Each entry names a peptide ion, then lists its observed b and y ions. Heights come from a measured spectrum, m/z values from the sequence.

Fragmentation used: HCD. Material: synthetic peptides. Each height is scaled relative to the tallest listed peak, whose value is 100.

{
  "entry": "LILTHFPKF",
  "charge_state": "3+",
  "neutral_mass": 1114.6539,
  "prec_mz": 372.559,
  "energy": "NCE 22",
  "masses": [166.086, 227.175, 294.181, 338.184, 388.708, 391.234, 445.250, 501.792, 538.302, 675.361, 776.409, 889.493],
  "heights": [9, 15, 3, 18, 14, 12, 100, 50, 9, 7, 8, 1],
  "ann": ["y1", "b2", "y2", "y5++", "y6++", "y3", "y7++", "y8++", "y4", "y5", "y6", "y7"]
}

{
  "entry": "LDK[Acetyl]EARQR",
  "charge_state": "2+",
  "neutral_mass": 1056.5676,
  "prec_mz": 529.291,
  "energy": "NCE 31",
  "masses": [175.119, 229.118, 265.662, 303.178, 330.183, 399.224, 415.236, 472.749, 528.266, 530.316, 755.405, 883.463],
  "heights": [9, 2, 6, 2, 2, 6, 100, 7, 3, 2, 3, 6],
  "ann": ["y1", "b2", "y4++", "y2", "y5++", "b3", "y6++", "y7++", "b4", "y4", "b6", "b7"]
}

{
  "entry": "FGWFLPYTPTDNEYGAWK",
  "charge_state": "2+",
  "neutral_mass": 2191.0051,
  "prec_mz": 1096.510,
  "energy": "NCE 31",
  "masses": [147.113, 205.097, 333.192, 391.176, 404.229, 461.251, 538.245, 590.767, 624.314, 641.291, 651.329, 753.357, 771.349, 827.891, 867.400, 982.427, 1083.474, 1180.527, 1281.575, 1444.638, 1541.691, 1654.775, 1801.843],
  "heights": [1, 3, 4, 67, 2, 6, 19, 2, 8, 2, 11, 6, 6, 2, 16, 4, 3, 55, 19, 8, 100, 9, 2],
  "ann": ["y1", "b2", "y2", "b3", "y3", "y4", "b4", "y10++", "y5", "y11++", "b5", "y6", "y13++", "y14++", "y7", "y8", "y9", "y10", "y11", "y12", "y13", "y14", "y15"]
}

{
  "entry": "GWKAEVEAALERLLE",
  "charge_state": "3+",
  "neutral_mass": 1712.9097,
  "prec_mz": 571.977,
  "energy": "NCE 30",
  "masses": [148.060, 244.108, 261.145, 286.645, 330.190, 336.179, 372.203, 374.229, 400.701, 436.219, 443.240, 471.738, 530.330, 572.283, 659.372, 670.852, 671.351, 671.864, 727.394, 735.912, 772.456, 783.936, 800.394, 843.493, 871.431, 914.531, 942.468, 1043.573],
  "heights": [100, 25, 31, 2, 1, 7, 8, 2, 23, 27, 14, 8, 26, 27, 80, 31, 45, 5, 28, 4, 67, 7, 20, 34, 19, 22, 17, 3],
  "ann": ["y1", "b2", "y2", "b5++", "y5++", "b6++", "b3", "y3", "b7++", "b8++", "b4", "b9++", "y4", "b5", "y5", "b12++", "b6", "y12++", "b13++", "y13++", "y6", "b14++", "b7", "y7", "b8", "y8", "b9", "y9"]
}

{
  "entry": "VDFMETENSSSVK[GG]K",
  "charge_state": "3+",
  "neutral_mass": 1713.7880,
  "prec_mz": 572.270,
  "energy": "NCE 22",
  "masses": [147.113, 215.103, 288.179, 331.695, 362.171, 375.211, 389.251, 432.233, 488.319, 493.212, 496.754, 547.278, 575.351, 611.799, 622.254, 662.383, 677.319, 723.302, 749.415, 750.854, 808.367, 852.344, 863.458, 966.387, 992.501, 1053.419, 1093.548, 1222.591],
  "heights": [8, 43, 1, 4, 15, 4, 10, 6, 7, 4, 2, 16, 21, 23, 7, 21, 32, 3, 14, 100, 47, 5, 13, 4, 4, 2, 5, 3],
  "ann": ["y1", "b2", "y4++", "y5++", "b3", "y6++", "y2", "y7++", "y3", "b4", "y8++", "y9++", "y4", "y10++", "b5", "y5", "y11++", "b6", "y6", "y12++", "y13++", "b7", "y7", "b8", "y8", "b9", "y9", "y10"]
}

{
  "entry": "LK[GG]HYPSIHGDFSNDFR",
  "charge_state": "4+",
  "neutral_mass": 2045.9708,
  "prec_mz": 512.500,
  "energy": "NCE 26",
  "masses": [175.119, 219.111, 247.148, 276.132, 319.648, 322.187, 328.679, 356.229, 364.198, 377.206, 383.205, 393.182, 420.722, 421.547, 437.214, 464.549, 470.570, 477.264, 479.207, 493.288, 499.581, 518.904, 537.595, 545.793, 547.736, 551.257, 564.590, 574.304, 575.938, 604.278, 631.817, 638.289, 645.303, 647.794, 656.351, 696.321, 705.352, 748.868, 777.852, 785.358, 805.889, 846.382, 863.403, 900.385, 953.520, 957.406, 1094.465],
  "heights": [6, 2, 6, 5, 5, 100, 17, 6, 5, 3, 3, 5, 2, 28, 39, 22, 8, 3, 1, 56, 10, 9, 5, 11, 9, 54, 19, 2, 16, 4, 28, 27, 59, 12, 11, 100, 35, 23, 15, 12, 7, 15, 3, 5, 3, 15, 3],
  "ann": ["y1", "y3++", "b3++", "y4++", "y5++", "y2", "b4++", "b2", "b8+++", "b5++", "b9+++", "y6++", "b6++", "b10+++", "y3", "y12+++", "b11+++", "b7++", "y8++", "b3", "b12+++", "y13+++", "b13+++", "b8++", "y9++", "y4", "y14+++", "b9++", "b14+++", "y10++", "b10++", "y5", "y15+++", "y11++", "b4", "y12++", "b11++", "b12++", "y13++", "y6", "b13++", "y14++", "b14++", "y7", "b7", "y8", "y9"]
}